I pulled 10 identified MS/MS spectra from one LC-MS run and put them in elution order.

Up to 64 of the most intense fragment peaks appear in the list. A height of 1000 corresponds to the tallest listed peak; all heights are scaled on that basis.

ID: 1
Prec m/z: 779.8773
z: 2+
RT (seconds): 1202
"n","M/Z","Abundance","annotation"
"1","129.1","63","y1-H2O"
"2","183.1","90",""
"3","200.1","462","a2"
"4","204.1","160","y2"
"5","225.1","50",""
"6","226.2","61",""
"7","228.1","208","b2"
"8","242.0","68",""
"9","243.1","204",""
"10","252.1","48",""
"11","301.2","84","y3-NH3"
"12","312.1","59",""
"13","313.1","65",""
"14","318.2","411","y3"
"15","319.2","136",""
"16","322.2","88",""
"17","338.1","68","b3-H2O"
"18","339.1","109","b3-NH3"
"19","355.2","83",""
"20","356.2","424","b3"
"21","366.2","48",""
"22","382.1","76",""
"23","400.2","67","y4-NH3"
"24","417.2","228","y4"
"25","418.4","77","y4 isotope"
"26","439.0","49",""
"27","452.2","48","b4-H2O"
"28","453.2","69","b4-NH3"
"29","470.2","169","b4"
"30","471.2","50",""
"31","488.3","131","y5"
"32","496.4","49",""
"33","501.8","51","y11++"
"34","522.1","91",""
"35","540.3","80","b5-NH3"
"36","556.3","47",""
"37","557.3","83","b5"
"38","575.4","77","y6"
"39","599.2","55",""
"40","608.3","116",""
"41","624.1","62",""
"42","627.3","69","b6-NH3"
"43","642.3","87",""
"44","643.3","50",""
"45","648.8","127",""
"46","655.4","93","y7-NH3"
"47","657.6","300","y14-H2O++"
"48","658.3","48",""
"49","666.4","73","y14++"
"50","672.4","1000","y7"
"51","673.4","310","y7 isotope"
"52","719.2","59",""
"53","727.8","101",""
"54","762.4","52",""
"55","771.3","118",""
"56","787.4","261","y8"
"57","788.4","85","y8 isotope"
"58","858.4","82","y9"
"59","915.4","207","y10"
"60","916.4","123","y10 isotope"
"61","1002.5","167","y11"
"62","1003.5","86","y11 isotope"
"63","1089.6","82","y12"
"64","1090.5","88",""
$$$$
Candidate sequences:
  NLQNSSGADPSAVNGK	99%

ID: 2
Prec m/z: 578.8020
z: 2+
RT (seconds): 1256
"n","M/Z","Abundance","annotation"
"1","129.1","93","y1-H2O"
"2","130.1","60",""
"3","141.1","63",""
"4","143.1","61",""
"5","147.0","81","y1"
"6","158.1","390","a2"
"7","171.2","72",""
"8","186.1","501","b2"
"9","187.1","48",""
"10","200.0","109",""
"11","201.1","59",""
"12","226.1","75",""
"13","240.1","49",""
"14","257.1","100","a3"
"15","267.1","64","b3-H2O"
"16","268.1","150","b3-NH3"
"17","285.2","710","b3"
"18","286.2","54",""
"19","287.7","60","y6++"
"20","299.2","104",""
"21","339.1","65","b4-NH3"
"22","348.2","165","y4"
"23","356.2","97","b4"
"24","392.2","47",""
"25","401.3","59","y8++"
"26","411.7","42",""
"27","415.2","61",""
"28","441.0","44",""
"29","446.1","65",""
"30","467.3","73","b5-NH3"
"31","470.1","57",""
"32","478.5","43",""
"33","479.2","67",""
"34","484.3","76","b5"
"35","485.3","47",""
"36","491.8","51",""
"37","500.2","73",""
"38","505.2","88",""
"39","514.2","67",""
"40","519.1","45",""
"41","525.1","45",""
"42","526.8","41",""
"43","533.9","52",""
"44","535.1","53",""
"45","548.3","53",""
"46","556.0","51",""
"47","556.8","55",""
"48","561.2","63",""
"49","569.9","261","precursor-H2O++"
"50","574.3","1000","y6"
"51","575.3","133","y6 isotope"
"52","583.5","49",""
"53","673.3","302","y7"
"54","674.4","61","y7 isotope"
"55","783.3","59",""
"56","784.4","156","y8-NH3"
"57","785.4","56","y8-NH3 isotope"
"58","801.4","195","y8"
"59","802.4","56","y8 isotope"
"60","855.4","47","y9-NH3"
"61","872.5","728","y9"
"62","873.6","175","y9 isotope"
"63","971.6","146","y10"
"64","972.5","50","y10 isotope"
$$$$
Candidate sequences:
  NAVAQVPESGGK	99%

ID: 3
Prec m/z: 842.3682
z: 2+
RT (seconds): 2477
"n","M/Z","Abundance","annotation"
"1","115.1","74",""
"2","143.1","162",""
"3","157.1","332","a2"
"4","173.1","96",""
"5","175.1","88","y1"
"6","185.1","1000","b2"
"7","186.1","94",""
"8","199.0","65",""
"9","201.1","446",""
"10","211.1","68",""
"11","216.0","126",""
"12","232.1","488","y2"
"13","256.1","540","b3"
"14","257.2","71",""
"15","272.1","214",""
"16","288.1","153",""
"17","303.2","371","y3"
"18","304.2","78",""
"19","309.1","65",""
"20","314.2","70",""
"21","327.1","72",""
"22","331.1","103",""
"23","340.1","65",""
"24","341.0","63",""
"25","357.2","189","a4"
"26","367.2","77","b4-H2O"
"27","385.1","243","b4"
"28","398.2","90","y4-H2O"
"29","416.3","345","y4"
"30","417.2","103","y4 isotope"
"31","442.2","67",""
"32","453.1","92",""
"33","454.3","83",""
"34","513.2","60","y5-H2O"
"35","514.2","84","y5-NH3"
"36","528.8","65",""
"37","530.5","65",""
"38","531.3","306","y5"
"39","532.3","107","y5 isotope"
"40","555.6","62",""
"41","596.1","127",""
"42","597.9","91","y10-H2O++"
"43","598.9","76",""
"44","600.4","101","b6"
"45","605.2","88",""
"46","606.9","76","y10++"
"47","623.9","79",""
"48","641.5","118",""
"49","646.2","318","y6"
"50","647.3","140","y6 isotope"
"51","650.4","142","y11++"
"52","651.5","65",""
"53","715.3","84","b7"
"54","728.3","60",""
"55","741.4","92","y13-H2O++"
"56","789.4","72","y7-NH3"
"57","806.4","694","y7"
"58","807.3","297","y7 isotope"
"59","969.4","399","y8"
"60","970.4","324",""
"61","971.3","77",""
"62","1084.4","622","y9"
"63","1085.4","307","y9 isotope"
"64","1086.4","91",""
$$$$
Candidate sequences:
  LAAESQDYC[+57.0215]DDLAGR	99%

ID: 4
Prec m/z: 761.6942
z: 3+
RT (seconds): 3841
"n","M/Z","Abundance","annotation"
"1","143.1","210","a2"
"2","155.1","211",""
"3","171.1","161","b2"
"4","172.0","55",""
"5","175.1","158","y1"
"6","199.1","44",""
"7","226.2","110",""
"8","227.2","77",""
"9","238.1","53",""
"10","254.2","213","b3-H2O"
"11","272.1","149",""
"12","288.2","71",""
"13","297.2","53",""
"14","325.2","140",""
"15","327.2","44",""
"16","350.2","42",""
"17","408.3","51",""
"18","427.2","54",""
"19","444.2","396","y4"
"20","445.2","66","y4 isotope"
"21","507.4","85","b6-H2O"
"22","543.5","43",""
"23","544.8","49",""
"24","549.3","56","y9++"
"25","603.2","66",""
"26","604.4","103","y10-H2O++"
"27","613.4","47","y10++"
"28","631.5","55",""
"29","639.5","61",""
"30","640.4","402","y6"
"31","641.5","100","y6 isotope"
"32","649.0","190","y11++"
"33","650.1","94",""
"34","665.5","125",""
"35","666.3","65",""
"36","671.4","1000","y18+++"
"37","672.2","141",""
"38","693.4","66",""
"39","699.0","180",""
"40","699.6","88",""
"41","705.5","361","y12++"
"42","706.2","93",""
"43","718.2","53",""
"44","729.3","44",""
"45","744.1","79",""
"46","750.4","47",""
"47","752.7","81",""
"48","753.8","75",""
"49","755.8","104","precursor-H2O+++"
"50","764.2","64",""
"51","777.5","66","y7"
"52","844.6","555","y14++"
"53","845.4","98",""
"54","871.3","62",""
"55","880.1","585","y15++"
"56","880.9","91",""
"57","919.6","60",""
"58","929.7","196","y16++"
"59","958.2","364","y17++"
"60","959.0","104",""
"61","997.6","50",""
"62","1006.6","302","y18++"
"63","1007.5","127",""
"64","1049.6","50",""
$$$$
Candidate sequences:
  GLTPGVAYDLAQC[+57.0215]C[+57.0215]HPVPGDR	99%

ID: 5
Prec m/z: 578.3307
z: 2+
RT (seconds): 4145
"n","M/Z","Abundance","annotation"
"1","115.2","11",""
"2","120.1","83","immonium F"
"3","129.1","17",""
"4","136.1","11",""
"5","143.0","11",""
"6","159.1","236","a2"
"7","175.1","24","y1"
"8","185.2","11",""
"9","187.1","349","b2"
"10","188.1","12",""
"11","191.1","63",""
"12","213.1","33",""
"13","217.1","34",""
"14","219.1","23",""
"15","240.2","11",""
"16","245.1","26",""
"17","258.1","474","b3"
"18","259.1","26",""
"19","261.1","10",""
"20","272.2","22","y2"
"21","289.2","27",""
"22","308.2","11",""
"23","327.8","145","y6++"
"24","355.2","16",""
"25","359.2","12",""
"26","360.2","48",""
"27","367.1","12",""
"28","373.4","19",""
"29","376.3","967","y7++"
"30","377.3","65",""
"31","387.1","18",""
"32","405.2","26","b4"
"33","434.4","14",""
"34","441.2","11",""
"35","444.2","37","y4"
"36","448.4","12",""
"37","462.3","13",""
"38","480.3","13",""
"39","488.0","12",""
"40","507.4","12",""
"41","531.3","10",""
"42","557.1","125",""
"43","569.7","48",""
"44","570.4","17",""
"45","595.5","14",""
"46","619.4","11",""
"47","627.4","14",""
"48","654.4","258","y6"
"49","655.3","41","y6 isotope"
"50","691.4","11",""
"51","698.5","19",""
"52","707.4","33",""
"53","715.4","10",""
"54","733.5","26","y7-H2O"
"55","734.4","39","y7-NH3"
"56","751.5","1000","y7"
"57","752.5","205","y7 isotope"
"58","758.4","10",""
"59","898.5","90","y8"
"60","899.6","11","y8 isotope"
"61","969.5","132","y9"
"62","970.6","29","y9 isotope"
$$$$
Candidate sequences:
  SVAFPPLATPR	99%

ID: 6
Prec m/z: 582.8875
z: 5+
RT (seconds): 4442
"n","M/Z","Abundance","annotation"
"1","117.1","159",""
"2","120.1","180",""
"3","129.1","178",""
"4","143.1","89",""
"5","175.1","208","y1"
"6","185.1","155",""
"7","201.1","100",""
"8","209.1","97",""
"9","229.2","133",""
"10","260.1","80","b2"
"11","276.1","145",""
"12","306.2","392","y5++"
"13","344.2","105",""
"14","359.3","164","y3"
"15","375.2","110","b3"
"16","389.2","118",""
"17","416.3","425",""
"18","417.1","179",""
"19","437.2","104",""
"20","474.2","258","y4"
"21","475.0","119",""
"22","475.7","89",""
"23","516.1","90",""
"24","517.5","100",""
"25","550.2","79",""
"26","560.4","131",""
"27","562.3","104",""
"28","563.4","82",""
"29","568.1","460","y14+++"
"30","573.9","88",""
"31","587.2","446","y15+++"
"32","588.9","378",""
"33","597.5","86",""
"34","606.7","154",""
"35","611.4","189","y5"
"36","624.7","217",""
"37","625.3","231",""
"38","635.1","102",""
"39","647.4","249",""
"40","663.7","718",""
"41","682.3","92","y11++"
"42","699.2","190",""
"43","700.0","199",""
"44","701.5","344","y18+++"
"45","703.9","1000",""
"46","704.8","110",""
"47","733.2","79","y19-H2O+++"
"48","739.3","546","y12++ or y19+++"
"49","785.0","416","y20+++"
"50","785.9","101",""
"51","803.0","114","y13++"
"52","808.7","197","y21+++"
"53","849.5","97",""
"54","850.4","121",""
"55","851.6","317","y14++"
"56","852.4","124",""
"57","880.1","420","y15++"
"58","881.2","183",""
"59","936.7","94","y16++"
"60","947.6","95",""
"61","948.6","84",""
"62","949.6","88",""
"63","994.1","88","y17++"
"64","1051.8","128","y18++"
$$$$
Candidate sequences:
  VC[+57.0215]DLAHLDDLGPQLDRLC[+57.0215]AHHDALR	99%

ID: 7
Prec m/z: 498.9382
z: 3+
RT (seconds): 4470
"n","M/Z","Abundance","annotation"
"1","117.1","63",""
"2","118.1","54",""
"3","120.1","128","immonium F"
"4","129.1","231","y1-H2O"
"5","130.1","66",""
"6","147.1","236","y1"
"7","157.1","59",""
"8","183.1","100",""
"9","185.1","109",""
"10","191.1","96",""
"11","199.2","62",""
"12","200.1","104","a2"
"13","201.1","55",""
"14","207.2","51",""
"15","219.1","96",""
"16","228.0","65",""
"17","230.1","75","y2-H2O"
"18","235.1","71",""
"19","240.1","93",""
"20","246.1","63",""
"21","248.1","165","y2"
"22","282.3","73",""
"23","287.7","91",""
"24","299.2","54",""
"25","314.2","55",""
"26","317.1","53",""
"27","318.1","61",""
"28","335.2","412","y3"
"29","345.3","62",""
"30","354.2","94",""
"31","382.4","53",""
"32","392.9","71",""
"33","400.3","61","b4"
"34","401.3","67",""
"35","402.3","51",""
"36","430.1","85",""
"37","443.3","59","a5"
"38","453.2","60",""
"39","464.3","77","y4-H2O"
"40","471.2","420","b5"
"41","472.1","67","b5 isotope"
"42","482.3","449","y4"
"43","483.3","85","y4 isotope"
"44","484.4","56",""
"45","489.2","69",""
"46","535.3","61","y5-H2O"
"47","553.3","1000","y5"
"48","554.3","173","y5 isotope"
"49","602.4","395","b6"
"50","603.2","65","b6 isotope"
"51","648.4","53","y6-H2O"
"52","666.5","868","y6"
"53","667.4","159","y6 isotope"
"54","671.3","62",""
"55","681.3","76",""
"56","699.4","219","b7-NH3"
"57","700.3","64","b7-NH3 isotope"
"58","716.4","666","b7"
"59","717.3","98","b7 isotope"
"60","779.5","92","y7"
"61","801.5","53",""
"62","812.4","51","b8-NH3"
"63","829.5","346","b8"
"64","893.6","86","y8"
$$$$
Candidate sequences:
  KVGDAMNILAFSTK	99%

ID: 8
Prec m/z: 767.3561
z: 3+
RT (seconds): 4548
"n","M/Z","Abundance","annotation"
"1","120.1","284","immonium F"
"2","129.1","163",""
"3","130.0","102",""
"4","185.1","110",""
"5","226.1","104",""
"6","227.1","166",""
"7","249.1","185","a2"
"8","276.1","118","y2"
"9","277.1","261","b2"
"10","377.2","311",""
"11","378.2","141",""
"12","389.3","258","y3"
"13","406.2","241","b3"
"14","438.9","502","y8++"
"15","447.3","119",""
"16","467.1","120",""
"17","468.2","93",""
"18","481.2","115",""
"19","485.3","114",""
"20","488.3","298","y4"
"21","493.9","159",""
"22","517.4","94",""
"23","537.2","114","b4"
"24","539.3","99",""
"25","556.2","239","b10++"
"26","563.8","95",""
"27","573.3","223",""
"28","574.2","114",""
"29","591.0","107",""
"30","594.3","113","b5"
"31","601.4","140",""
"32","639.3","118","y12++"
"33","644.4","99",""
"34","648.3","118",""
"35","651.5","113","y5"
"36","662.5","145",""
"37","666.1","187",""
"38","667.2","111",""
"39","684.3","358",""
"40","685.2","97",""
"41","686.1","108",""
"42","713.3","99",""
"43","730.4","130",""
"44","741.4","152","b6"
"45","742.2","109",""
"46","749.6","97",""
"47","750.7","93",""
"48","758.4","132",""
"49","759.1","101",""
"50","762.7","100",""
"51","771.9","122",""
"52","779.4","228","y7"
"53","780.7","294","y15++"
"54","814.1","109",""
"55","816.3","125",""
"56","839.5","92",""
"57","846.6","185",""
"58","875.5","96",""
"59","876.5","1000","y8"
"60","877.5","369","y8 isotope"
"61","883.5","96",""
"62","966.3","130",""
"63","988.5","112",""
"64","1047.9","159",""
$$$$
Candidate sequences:
  FEEMGFPEGSNAQPGAYVIEK	99%

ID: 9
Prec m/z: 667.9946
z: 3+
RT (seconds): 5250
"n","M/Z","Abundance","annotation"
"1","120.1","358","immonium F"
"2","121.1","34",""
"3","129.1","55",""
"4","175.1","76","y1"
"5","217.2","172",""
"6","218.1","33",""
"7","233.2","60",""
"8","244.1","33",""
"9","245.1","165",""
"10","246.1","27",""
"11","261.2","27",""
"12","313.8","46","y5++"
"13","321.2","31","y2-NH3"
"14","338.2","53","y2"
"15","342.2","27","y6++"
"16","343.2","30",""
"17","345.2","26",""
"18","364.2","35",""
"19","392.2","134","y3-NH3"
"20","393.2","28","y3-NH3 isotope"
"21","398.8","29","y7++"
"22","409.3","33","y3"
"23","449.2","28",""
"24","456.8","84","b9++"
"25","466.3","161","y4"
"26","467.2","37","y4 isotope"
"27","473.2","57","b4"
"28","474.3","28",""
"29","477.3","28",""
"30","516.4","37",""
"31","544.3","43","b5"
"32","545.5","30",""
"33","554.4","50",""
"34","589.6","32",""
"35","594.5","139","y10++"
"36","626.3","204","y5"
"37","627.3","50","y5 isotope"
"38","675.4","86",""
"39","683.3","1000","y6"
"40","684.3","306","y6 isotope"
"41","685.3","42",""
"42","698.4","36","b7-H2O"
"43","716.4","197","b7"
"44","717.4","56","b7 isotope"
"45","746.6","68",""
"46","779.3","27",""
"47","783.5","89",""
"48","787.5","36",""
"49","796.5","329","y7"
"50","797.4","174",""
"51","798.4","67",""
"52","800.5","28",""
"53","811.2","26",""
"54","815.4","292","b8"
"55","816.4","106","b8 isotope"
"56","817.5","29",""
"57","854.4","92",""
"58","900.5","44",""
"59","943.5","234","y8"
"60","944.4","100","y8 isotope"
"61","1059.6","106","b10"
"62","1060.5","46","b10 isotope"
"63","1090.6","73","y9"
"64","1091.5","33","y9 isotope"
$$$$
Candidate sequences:
  KNMVAGDVPFFLGC[+57.0215]GAYR	99%

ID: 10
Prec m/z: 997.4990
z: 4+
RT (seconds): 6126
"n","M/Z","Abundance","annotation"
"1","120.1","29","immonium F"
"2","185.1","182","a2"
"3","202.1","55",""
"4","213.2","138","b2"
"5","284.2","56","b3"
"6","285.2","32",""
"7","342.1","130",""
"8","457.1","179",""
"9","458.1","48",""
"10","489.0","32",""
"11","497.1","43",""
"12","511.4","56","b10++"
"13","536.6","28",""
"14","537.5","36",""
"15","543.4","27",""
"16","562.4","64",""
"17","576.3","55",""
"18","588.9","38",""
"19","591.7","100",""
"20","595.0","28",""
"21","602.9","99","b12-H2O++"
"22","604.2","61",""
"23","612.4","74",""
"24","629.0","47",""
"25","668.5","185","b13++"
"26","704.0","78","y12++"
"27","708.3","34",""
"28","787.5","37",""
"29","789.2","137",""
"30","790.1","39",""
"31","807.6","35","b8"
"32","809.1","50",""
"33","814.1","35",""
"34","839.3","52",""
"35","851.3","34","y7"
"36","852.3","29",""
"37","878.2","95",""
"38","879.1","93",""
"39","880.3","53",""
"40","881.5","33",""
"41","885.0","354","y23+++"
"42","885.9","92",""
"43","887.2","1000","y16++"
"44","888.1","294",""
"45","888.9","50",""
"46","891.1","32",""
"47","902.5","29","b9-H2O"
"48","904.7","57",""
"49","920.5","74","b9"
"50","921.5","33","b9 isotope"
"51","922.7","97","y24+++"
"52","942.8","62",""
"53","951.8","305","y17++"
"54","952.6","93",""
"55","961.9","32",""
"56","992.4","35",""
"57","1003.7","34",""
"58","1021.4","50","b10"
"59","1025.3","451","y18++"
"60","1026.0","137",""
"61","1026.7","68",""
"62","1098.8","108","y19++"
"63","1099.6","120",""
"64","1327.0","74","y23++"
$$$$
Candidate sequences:
  IVALGHESITSNLPDEDFFEPVGIGTHFLYGGENRR	99%

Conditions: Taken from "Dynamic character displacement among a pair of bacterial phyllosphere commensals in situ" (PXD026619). The study covers Rhizobium sp. Leaf68 and Sphingomonas sp. Leaf257. Proteolytic enzyme: trypsin. The spectra come from Orbitrap Fusion, and fragmentation was by HCD. Fragment masses are of low resolution, good to about 0.5 m/z.